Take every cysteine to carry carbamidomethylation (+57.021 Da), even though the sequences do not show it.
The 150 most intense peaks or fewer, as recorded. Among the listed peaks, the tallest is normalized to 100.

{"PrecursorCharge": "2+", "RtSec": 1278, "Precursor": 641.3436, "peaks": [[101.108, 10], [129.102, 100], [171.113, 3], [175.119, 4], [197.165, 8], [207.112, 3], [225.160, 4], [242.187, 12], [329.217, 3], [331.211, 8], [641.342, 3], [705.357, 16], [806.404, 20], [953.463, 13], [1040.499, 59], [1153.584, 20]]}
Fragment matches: y1 +R 175.119 | y3 +VG 331.211 | y7 705.357 | y8 +T 806.404 | y9 +F 953.463 | y10 +S 1040.499 | y11 +L 1153.584 | b2 +KL 242.187 | b3 +S 329.217 | b2-NH3 225.160 | a1 101.108 | prec^2 641.342
First choice: KLSFTGSTEVGR - 99%
Chemical formula: C55H92N16O19; Error: +0.1 ppm; Residues the ladder does not order: G6-E9, V10-G11

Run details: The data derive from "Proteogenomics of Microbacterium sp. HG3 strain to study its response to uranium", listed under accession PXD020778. Source species: Microbacterium sp. Sample conditions: strain: HG3. Enzymatic digestion was performed using trypsin. The peptides were measured on Q Exactive HF.